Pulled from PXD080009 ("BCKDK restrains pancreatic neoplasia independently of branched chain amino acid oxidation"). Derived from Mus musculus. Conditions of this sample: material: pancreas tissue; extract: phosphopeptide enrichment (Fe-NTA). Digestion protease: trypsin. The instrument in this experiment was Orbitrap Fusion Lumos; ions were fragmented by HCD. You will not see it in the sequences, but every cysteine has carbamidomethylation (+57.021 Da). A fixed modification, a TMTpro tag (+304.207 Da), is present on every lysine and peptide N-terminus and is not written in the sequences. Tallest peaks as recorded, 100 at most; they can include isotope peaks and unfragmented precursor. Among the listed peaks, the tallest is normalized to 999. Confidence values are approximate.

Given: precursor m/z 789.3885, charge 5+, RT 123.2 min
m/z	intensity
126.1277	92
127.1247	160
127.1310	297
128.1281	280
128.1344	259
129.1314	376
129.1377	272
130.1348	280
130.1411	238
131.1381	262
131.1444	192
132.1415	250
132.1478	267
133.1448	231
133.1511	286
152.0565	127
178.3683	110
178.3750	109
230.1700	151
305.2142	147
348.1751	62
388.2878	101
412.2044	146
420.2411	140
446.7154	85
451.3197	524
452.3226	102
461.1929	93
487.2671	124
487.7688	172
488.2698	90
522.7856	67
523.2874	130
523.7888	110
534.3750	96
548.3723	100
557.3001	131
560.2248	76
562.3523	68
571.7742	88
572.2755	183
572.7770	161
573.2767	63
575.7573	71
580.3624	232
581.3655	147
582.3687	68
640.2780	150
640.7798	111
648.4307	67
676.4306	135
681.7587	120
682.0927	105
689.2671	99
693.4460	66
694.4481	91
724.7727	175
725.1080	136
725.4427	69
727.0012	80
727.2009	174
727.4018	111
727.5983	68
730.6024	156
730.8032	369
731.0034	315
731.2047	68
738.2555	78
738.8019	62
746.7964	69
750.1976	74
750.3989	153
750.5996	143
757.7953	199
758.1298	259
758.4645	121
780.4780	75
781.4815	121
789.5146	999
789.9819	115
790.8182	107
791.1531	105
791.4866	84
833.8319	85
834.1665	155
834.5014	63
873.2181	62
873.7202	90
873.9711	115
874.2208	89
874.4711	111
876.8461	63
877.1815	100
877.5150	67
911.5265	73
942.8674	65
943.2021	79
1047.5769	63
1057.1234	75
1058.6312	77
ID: DHS[Phospho]S[Phospho]QS[Phospho]EEEVVEGEKEVEALKK
How sure: 98%
Alternatives: nothing close
Modified residues: phosphorylation on S3, phosphorylation on S4 and phosphorylation on S6; Formula: C135[13C]28H271N32[15N]8O64P3; Calculated mass: 3941.9096 Da; Intensity explained: 47%; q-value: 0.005; Precursor neutral mass: 3941.906 Da
Ion assignments: 451.3197 y1 | 534.3750 y4 2+ | 648.4307 y6 2+ | 681.7587 y10 3+ | 724.7727 y11 3+ | 757.7953 y12 3+ | 833.8319 y14 3+ | 876.8461 y15 3+ | 420.2411 b1 | 557.3001 b2 | 461.1929 b5-H3PO4 2+ | 738.2555 b9-H3PO4 2+ | 305.2142 cleaved tag | 126.1277 tag reporter | 127.1247 tag reporter | 127.1310 tag reporter | 128.1281 tag reporter | 128.1344 tag reporter | 129.1314 tag reporter | 129.1377 tag reporter | 130.1348 tag reporter | 130.1411 tag reporter | 131.1381 tag reporter | 131.1444 tag reporter | 132.1415 tag reporter | 132.1478 tag reporter | 133.1448 tag reporter | 133.1511 tag reporter | 452.3226 y1 M+1 | 682.0927 y10 3+ M+1 | 725.1080 y11 3+ M+1 | 725.4427 y11 3+ M+2 | 758.1298 y12 3+ M+1 | 758.4645 y12 3+ M+2 | 834.1665 y14 3+ M+1 | 834.5014 y14 3+ M+2 | 877.1815 y15 3+ M+1 | 877.5150 y15 3+ M+2